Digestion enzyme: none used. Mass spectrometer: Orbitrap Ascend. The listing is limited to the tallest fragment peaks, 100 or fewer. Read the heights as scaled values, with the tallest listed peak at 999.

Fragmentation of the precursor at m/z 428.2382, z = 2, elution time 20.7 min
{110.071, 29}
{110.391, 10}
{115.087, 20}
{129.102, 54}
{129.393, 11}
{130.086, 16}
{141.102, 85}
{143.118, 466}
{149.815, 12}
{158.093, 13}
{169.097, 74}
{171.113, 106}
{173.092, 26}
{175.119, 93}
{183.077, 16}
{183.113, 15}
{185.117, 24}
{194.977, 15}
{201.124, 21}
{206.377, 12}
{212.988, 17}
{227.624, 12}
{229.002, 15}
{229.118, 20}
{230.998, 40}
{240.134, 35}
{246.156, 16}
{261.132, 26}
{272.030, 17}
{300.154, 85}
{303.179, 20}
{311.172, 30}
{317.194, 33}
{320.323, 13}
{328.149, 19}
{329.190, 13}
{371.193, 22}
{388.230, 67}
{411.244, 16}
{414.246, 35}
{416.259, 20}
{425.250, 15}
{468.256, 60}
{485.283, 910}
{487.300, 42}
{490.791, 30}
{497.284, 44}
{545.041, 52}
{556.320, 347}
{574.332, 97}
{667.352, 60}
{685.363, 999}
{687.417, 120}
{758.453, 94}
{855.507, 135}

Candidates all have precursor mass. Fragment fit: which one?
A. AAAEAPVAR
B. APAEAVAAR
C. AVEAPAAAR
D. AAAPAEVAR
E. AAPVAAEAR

Answer C: AVEAPAAAR.

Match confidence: 0.99
Explained peaks: internal AP-CO = 141.102; a2+ = 143.118; y1-NH3+ = 158.093; internal AP = 169.097; b2+ = 171.113; y1+ = 175.119; internal VE-CO = 201.124; internal VE = 229.118; internal APA = 240.134; y2+ = 246.156; b3+ = 300.154; internal APAA = 311.172; y3+ = 317.194; b4+ = 371.193; y4+ = 388.230; y5-NH3+ = 468.256; y5+ = 485.283; y6+ = 556.320; y7-H2O+ = 667.352; y7+ = 685.363